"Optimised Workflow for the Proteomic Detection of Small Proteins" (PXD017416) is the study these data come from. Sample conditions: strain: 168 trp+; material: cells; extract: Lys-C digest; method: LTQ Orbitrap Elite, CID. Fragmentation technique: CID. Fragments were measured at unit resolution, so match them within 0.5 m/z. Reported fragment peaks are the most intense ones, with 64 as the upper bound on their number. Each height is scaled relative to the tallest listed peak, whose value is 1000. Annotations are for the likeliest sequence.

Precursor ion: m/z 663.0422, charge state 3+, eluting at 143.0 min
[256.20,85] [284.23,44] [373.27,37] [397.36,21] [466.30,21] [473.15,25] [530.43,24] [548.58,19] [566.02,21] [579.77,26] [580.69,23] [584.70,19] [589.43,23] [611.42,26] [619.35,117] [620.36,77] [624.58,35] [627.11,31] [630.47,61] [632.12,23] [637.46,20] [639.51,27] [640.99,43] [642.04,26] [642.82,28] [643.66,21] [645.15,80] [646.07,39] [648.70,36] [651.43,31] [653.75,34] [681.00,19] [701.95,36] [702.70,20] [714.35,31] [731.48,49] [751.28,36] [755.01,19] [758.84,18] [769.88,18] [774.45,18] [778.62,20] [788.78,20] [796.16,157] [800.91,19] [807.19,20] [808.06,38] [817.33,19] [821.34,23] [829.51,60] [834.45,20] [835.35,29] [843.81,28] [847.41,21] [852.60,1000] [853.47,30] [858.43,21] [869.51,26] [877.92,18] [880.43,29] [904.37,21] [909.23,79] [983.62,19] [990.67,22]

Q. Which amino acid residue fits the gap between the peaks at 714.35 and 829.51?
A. The gap equals 115.16 and corresponds to aspartate (D), which has a residue mass of 115.03.

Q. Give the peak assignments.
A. 373.27 y3, 714.35 y6, 829.51 y7, 731.48 y12 2+, 796.16 y13 2+, 852.60 y14 2+, 909.23 y15 2+, 284.23 b2, 397.36 b3, 530.43 b8 2+, 637.46 b10 2+, 701.95 b11 2+, 808.06 b13 2+, 256.20 a2

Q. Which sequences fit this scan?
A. (+57.02)-LILETIRYVDEVIPEK [0.85]